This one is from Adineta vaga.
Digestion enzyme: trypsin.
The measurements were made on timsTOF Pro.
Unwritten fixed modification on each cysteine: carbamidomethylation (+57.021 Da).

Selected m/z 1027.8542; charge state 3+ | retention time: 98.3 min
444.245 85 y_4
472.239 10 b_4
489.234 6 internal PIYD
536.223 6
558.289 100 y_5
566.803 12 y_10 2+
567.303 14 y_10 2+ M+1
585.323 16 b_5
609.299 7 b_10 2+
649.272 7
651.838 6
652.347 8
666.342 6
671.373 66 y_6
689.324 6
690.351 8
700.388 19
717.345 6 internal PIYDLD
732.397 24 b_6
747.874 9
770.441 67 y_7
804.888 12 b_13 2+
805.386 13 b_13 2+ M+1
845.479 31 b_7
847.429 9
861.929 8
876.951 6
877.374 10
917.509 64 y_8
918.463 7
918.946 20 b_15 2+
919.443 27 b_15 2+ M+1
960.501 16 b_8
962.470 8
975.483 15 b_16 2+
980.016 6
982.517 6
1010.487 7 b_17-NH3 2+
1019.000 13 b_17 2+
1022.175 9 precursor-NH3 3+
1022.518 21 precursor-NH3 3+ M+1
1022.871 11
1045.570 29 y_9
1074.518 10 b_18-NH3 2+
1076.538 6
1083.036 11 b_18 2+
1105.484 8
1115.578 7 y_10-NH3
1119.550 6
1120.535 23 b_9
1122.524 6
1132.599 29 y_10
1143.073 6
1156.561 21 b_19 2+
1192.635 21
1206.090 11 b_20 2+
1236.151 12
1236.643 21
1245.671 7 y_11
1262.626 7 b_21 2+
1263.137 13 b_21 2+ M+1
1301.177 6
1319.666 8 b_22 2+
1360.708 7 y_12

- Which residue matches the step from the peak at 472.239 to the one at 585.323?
  Gap of 113.084 observed, consistent with residue mass 113.084 for leucine or isoleucine (L/I).

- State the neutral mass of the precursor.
  Multiplying (m/z − 1.00728) by 3 gives a neutral mass of 3080.541 Da.

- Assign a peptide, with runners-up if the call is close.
  DKIDLFIDCPIYDLDLSQFVLNPAEK (almost certain)

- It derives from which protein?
  Ubiquitin carboxyl-terminal hydrolase (EDS130_LOCUS7752, A0A813X4X9, Adineta ricciae), residues 750 to 775 (not unique: other genes encoding it, 2).

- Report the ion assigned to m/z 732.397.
  m/z: 732.397 | Ion: b_6 | Description: the first 6 residues (DKIDLF), charge 1+

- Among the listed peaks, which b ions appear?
  b4, b5, b6, b7, b8, b9, b10, b13, b15, b16, b17, b18, b19, b20, b21 and b22.

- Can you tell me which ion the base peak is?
  m/z 558.289, ion y_5, the last 5 residues (NPAEK), charge 1+.